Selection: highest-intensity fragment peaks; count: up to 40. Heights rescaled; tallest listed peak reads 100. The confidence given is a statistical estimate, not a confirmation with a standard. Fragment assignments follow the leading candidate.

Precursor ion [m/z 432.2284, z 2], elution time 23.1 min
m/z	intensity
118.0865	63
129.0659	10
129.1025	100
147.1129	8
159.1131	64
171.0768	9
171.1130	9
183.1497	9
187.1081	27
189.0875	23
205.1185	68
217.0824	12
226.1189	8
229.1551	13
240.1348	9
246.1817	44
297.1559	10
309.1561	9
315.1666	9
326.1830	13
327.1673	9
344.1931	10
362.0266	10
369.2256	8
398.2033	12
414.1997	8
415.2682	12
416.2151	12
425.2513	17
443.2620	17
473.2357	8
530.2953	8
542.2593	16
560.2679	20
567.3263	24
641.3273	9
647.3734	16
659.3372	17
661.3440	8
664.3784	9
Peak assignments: y1 +V 118.0865, y2 +S 205.1185, y7 647.3734, b2 +SE 217.0824, b4 +KA 416.2151, b5 +G 473.2357, b6 +S 560.2679, b7 +V 659.3372, y2-H2O 187.1081, b3-H2O 327.1673, b4-H2O 398.2033, b6-H2O 542.2593, b7-H2O 641.3273, a2 189.0875, internal AG 129.0659, internal AGSV 315.1666, internal KAGS 344.1931
Proposed peptide: SEKAGSVSV [high]
Elemental formula: C35H62N10O15
Theoretical neutral mass: 862.4396 Da
Mass error: +3.0 ppm
Matched intensity: 44%
Cleavages seen: 6 of 8
Taxon: Homo sapiens
Precursor neutral mass: 862.442 Da
Residues whose order the peaks leave open: S1-E2, K3-A4

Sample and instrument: Species of origin: Homo sapiens. These peptides were analyzed without prior protease digestion. Spectra from Orbitrap Fusion.